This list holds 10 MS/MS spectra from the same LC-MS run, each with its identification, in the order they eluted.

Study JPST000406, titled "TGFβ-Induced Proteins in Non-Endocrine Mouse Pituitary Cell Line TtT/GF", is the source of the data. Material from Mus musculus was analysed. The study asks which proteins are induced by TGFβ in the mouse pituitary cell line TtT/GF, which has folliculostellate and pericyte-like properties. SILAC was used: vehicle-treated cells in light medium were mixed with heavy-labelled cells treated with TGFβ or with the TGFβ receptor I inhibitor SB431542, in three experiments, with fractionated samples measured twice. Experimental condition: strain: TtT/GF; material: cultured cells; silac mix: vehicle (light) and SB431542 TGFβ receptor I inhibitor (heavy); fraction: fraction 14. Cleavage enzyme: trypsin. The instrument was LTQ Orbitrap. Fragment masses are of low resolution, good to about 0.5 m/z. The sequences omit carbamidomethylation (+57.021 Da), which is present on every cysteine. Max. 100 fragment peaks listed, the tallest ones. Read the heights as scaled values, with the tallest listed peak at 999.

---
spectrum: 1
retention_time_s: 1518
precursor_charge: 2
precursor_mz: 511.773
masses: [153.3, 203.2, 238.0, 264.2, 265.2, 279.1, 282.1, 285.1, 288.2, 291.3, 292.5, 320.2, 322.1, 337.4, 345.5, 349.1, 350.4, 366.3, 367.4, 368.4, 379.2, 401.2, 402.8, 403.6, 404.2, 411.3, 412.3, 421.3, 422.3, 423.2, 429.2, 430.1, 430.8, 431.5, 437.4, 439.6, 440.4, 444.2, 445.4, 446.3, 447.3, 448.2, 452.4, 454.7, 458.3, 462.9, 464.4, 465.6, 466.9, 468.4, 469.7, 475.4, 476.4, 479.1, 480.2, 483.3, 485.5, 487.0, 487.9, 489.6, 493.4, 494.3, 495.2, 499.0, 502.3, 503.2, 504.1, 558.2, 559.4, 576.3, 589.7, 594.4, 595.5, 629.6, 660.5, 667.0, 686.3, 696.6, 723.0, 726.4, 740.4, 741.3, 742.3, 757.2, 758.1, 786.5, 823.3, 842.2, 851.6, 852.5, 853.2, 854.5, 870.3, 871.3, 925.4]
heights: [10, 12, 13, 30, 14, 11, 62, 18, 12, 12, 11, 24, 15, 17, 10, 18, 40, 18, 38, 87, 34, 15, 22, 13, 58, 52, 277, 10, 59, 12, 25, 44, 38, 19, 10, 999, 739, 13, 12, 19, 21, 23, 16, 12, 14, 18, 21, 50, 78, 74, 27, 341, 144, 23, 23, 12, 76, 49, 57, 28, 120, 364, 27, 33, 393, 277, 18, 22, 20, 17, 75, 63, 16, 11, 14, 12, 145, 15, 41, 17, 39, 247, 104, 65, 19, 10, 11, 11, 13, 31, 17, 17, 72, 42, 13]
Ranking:
1. SGHFEQAIK[+6.0201] | almost certain, 99%
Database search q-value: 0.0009
Taxon: Mus musculus
Precursor neutral mass: 1021.531 Da
Identified fragments: 439.6 -> y7++; 502.3 -> precursor-H2O++; 741.3 -> y6; 686.3 -> b6; 742.3 -> y6 iso1; 870.3 -> b8; 757.2 -> b7; 594.4 -> y5; 282.1 -> b3; 871.3 -> b8 iso1; 429.2 -> b4; 320.2 -> y3-NH3; 448.2 -> y4-NH3; 558.2 -> b5; 758.1 -> b7 iso1; 595.5 -> y5 iso1

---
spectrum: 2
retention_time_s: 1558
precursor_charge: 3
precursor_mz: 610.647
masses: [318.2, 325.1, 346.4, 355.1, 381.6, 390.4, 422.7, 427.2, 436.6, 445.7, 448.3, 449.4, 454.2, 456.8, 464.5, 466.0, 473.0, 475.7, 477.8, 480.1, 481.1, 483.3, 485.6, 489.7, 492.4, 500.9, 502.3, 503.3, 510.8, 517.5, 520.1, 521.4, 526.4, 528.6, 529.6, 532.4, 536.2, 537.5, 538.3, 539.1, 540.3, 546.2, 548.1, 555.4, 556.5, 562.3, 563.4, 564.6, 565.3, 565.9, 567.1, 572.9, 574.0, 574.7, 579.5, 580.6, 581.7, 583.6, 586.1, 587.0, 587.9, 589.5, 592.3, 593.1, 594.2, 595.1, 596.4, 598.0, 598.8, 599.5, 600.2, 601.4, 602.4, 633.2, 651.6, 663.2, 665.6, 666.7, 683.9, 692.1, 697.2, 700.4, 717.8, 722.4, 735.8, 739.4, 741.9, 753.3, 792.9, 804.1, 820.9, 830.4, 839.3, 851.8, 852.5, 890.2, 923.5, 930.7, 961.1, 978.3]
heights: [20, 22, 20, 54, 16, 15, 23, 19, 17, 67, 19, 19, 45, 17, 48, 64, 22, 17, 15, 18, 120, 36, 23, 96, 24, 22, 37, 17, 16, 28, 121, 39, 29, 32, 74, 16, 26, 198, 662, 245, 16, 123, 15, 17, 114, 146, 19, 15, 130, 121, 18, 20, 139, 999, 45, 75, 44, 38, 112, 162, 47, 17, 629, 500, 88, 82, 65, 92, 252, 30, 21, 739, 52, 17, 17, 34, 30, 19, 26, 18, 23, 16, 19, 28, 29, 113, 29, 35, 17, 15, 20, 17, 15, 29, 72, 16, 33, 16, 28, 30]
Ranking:
1. QQHQEQQALQQSATAK[+6.0201] | almost certain, 99%
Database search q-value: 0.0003
Taxon: Mus musculus
Precursor neutral mass: 1828.919 Da
Identified fragments: 601.4 -> b10-H2O++; 537.5 -> b9-H2O++; 546.2 -> b9++; 739.4 -> y7; 489.7 -> b8++; 852.5 -> y8; 483.3 -> y5; 923.5 -> y9; 526.4 -> y10++; 325.1 -> y3

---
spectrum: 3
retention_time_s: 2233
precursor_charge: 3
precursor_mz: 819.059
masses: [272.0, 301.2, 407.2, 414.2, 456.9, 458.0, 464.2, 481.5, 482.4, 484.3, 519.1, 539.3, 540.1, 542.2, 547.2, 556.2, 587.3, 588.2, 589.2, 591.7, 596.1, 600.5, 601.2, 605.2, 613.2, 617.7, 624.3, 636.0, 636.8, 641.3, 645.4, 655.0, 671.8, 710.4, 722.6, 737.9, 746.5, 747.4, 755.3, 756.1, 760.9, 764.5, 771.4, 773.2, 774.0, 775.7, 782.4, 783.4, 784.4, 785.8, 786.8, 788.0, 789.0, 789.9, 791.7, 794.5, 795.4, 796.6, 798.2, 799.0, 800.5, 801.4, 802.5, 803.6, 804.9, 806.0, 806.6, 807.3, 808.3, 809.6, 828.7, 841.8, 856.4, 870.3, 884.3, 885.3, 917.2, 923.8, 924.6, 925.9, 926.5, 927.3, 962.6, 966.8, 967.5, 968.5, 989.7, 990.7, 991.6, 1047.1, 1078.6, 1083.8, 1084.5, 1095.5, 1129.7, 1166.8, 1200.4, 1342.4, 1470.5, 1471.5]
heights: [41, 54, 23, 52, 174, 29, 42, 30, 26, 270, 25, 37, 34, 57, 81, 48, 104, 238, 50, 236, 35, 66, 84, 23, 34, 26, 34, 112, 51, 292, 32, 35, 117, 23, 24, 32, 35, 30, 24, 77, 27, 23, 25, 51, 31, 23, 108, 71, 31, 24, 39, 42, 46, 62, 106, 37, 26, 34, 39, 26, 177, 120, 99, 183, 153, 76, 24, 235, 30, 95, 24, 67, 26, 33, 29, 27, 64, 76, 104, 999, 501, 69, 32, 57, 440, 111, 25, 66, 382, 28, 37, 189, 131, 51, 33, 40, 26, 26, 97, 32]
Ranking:
1. QCGQMPATATTAAAQPPTAHGPER[+6.0201] | almost certain, 99%
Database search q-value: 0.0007
Taxon: Mus musculus
Precursor neutral mass: 2454.155 Da
Identified fragments: 925.9 -> y19++; 967.5 -> y9; 991.6 -> y20++; 484.3 -> y9++; 588.2 -> b5-NH3; 1083.8 -> y22++; 671.8 -> b14-H2O++; 968.5 -> y9 iso1; 782.4 -> y16-H2O++; 791.7 -> y16++; 587.3 -> b5-H2O; 601.2 -> y5; 1095.5 -> y10; 589.2 -> b5-NH3 iso1; 464.2 -> y4; 272.0 -> b2-NH3; 655.0 -> y13++; 605.2 -> b5; 407.2 -> y3

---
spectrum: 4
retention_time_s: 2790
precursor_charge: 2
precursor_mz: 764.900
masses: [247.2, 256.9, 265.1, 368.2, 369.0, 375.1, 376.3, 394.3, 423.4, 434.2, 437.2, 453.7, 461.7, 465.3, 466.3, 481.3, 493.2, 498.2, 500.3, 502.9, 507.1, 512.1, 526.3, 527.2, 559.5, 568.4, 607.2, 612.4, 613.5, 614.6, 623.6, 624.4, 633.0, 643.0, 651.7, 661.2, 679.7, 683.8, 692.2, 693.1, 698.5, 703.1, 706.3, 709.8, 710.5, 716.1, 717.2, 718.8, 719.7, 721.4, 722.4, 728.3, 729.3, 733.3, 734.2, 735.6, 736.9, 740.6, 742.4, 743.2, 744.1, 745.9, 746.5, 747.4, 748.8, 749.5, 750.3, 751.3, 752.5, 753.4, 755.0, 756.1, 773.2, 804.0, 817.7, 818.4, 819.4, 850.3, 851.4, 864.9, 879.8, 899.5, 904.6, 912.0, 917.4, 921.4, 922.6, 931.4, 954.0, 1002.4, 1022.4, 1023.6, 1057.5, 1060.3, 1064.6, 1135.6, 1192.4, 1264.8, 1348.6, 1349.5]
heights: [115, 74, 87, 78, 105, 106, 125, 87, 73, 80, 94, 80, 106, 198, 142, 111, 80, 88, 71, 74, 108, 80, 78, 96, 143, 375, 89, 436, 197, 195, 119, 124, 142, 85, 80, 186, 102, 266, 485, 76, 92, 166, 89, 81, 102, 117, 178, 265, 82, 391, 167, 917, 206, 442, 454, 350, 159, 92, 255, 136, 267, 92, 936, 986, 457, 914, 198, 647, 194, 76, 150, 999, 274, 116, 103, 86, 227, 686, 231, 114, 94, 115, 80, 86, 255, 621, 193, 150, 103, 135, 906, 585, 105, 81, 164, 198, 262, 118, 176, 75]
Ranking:
1. YTEITATHFQGVR[+6.0201] | almost certain, 99%
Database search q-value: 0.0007
Taxon: Mus musculus
Precursor neutral mass: 1527.785 Da
Identified fragments: 756.1 -> precursor-H2O++; 749.5 -> y6; 1022.4 -> y9; 850.3 -> y7; 921.4 -> y8; 1023.6 -> y9 iso1; 612.4 -> y5; 568.4 -> y10++; 1192.4 -> b10; 917.4 -> b8; 851.4 -> y7 iso1; 1135.6 -> y10; 750.3 -> y6 iso1; 465.3 -> y4; 613.5 -> y5 iso1; 922.6 -> y8 iso1; 1348.6 -> b12; 1064.6 -> b9; 633.0 -> y11++; 1264.8 -> y11; 247.2 -> b2-H2O; 899.5 -> b8-H2O; 507.1 -> b4; 375.1 -> y6++; 394.3 -> b3; 265.1 -> b2; 904.6 -> y8-NH3; 1349.5 -> b12 iso1; 502.9 -> y9-H2O++

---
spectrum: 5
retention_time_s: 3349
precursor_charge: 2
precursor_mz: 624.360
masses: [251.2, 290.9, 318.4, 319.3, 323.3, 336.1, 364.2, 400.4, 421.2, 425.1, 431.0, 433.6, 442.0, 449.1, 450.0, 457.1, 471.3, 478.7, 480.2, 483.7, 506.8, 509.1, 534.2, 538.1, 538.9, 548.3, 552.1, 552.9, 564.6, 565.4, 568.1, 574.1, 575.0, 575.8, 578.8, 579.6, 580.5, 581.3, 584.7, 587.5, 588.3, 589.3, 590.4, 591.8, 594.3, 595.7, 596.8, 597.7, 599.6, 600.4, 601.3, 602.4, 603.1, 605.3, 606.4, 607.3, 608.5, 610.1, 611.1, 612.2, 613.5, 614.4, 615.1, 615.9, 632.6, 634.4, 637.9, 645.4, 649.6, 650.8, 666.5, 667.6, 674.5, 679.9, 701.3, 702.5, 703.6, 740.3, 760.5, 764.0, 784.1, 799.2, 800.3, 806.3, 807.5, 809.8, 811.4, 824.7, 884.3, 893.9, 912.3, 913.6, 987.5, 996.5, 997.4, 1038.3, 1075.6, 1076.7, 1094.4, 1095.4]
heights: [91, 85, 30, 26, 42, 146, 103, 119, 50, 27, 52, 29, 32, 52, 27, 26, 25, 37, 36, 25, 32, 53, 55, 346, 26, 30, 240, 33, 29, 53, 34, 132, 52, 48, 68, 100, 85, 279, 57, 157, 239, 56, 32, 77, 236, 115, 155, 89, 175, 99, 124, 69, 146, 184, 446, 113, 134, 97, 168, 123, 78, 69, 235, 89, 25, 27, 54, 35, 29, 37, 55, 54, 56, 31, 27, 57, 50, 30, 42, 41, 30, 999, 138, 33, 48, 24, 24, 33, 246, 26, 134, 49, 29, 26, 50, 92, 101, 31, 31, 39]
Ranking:
1. TAYLPHELLGK[+6.0201] | almost certain, 99%
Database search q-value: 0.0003
Taxon: Mus musculus
Precursor neutral mass: 1246.705 Da
Identified fragments: 799.2 -> y7; 538.1 -> y9++; 615.1 -> precursor-H2O++; 336.1 -> b3; 800.3 -> y7 iso1; 912.3 -> y8; 400.4 -> y7++; 1075.6 -> y9; 1038.3 -> b9; 449.1 -> b4; 431.0 -> b4-H2O; 1095.4 -> b10; 1076.7 -> y9 iso1

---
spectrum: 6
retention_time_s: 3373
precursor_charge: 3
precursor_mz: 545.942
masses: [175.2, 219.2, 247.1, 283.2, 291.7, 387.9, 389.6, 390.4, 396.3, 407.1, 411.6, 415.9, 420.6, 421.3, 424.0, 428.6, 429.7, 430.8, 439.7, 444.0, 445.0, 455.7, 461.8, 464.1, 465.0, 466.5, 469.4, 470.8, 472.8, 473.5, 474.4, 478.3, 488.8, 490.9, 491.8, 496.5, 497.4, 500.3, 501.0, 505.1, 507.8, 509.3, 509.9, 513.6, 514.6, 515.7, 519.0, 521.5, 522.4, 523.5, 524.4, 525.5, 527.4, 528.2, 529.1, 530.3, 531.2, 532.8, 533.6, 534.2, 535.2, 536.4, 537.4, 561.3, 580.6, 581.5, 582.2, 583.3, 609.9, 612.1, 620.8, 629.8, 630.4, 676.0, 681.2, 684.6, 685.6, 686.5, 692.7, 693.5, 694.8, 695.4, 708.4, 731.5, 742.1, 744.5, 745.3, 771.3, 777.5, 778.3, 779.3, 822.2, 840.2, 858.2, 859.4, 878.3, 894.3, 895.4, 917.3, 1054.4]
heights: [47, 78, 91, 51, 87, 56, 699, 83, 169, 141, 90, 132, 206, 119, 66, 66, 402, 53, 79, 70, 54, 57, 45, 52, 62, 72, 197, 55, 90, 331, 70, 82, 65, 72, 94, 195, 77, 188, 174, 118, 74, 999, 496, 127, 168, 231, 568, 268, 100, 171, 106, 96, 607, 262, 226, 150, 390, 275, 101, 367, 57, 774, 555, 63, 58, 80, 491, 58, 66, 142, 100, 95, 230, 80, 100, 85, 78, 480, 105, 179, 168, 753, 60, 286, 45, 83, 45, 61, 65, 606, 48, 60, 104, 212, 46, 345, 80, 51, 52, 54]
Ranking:
1. FVIHCNSPVWGADK[+6.0201] | almost certain, 99%
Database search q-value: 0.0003
Taxon: Mus musculus
Precursor neutral mass: 1634.804 Da
Identified fragments: 695.4 -> y12++; 389.6 -> y7++; 527.4 -> b9++; 778.3 -> y7; 582.2 -> y5; 429.7 -> b7++; 858.2 -> b7; 396.3 -> y4; 681.2 -> y6; 620.8 -> b10++; 247.1 -> b2; 291.7 -> y5++; 684.6 -> b12++; 478.3 -> b8++; 771.3 -> b6; 583.3 -> y5 iso1; 1054.4 -> b9; 779.3 -> y7 iso1; 859.4 -> b7 iso1

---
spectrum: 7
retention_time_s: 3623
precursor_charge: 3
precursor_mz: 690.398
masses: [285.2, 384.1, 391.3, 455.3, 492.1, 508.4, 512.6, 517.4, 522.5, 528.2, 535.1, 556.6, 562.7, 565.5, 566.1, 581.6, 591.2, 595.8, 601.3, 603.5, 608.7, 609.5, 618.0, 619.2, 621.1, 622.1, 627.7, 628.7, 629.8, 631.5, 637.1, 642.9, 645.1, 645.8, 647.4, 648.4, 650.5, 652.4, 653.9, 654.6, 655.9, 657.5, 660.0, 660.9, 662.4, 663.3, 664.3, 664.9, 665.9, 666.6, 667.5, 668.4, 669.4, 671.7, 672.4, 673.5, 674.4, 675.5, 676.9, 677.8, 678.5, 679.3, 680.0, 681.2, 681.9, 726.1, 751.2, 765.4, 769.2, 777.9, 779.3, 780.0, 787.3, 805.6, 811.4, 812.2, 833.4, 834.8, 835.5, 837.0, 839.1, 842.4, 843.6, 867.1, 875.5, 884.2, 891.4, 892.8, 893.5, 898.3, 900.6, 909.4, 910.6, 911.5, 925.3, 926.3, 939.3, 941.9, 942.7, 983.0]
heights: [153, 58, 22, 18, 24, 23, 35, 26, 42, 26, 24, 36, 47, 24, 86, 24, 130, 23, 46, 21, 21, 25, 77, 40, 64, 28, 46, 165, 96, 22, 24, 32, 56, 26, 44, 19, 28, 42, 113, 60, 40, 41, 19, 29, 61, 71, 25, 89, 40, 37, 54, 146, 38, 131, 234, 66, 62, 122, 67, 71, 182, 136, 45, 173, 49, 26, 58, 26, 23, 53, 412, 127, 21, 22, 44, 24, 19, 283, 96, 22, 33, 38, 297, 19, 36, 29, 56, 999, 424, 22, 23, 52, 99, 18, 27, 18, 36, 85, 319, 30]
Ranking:
1. NAVVQGLEQPHGLVVHPLR[+6.0201] | almost certain, 99%
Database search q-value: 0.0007
Taxon: Mus musculus
Precursor neutral mass: 2068.172 Da
Identified fragments: 892.8 -> y16++; 779.3 -> y14++; 942.7 -> y17++; 843.6 -> y15++; 672.4 -> b13++; 285.2 -> b3; 566.1 -> y10++; 811.4 -> b8; 812.2 -> b8 iso1; 391.3 -> y3

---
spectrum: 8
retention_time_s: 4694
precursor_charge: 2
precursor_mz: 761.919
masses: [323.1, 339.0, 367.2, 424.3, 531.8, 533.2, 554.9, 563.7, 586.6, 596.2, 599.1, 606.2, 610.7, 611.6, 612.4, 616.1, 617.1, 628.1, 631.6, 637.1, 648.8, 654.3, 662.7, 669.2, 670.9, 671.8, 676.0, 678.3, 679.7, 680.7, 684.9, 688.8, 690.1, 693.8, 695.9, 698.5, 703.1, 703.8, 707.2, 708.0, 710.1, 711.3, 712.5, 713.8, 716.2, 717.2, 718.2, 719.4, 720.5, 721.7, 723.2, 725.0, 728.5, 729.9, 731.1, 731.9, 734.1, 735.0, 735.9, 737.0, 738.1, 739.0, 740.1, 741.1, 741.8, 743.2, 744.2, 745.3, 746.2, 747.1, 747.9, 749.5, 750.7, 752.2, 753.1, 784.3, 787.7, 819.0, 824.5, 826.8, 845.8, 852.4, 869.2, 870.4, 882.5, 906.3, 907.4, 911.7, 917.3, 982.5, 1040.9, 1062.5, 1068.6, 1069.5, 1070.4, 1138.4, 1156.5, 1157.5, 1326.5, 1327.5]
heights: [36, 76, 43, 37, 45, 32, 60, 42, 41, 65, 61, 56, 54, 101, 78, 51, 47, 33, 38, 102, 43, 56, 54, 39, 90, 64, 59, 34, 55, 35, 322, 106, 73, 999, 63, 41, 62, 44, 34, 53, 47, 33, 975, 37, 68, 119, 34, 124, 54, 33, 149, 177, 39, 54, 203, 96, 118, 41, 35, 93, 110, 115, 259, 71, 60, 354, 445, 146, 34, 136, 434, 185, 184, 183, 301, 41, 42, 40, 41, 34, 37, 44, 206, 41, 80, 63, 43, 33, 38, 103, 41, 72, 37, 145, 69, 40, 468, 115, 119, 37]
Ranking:
1. VPGISSIEQGMTGLK[+6.0201] | almost certain, 99%
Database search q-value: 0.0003
Taxon: Mus musculus
Precursor neutral mass: 1521.823 Da
Identified fragments: 712.5 -> y14++; 1156.5 -> y11; 753.1 -> precursor-H2O++; 740.1 -> y7; 869.2 -> y8; 723.2 -> y7-NH3; 1069.5 -> y10; 1326.5 -> y13; 1157.5 -> y11 iso1; 982.5 -> y9; 339.0 -> a4; 741.1 -> y7 iso1; 1070.4 -> y10 iso1; 654.3 -> b7; 870.4 -> y8 iso1; 1138.4 -> y11-H2O; 1327.5 -> y13 iso1; 323.1 -> y3

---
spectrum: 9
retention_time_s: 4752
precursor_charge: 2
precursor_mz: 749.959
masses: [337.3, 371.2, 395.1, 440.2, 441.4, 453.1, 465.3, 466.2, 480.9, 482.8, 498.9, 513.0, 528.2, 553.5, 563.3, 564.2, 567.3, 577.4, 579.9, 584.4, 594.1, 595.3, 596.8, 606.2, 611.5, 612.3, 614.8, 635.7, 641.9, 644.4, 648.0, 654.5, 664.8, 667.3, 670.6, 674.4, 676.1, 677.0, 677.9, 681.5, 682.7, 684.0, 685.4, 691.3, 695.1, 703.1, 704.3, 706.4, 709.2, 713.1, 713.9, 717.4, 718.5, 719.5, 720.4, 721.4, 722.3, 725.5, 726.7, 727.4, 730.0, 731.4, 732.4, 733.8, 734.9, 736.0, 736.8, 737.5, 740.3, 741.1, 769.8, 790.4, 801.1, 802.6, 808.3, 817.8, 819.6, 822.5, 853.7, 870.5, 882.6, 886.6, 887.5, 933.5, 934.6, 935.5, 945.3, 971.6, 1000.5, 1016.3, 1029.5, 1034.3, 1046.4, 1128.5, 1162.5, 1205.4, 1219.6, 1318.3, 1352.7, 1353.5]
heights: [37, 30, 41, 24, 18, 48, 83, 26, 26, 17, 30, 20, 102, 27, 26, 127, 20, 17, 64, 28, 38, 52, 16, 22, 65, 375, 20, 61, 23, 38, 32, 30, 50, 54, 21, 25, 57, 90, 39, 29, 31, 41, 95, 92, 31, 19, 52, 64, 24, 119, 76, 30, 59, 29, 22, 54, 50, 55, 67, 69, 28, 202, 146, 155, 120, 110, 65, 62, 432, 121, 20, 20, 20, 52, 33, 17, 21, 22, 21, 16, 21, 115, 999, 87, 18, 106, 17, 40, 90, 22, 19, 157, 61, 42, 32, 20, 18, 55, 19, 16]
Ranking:
1. AVAEQIPLLVQGVR[+6.0201] | almost certain, 99%
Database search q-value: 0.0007
Taxon: Mus musculus
Precursor neutral mass: 1497.903 Da
Identified fragments: 887.5 -> y8; 612.3 -> b6; 564.2 -> y5; 935.5 -> b9; 691.3 -> b7-H2O; 1000.5 -> y9; 465.3 -> y4; 595.3 -> b6-NH3; 664.8 -> y12++; 1162.5 -> b11; 371.2 -> b4; 466.2 -> y4 iso1; 709.2 -> b7; 822.5 -> b8; 1219.6 -> b12

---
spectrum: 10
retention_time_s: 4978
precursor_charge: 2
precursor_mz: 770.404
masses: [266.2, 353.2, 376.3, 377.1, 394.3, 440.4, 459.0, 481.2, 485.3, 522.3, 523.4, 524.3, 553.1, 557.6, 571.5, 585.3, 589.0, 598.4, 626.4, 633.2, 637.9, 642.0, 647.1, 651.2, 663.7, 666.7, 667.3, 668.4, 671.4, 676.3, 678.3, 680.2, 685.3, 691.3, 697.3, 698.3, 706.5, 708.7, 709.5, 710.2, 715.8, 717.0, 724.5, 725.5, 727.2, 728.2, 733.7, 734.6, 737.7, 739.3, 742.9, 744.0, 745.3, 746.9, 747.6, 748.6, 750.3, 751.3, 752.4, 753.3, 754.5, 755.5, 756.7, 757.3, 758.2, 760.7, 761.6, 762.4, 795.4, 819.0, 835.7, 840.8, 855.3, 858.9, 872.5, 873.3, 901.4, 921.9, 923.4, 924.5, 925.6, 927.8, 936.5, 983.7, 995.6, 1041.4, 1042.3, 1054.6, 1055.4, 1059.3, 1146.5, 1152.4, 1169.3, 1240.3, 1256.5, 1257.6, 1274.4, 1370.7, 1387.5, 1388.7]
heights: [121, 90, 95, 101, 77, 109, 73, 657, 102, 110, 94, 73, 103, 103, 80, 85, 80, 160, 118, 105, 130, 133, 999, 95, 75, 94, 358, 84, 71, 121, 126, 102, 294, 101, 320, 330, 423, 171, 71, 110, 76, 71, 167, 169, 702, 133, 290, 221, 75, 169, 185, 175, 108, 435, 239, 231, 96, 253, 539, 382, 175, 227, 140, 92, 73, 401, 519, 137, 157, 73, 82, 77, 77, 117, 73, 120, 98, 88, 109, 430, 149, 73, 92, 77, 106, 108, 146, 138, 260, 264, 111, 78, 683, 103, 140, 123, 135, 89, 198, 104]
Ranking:
1. GISLNMEQWSQLK[+6.0201] | almost certain, 99%
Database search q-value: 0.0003
Taxon: Mus musculus
Precursor neutral mass: 1538.793 Da
Identified fragments: 727.2 -> b7-H2O; 1169.3 -> y9; 481.2 -> y4; 761.6 -> precursor-H2O++; 924.5 -> y7; 667.3 -> y5; 685.3 -> y11++; 1055.4 -> y8; 1387.5 -> b12; 795.4 -> y6; 925.6 -> y7 iso1; 1256.5 -> b11-H2O; 1257.6 -> b11-H2O iso1; 266.2 -> y2; 873.3 -> b8; 1146.5 -> b10; 1041.4 -> b9-H2O; 745.3 -> b7; 1388.7 -> b12 iso1; 485.3 -> b5; 377.1 -> y3-NH3; 353.2 -> b4-H2O; 585.3 -> y9++; 668.4 -> y5 iso1; 1152.4 -> y9-NH3; 855.3 -> b8-H2O; 394.3 -> y3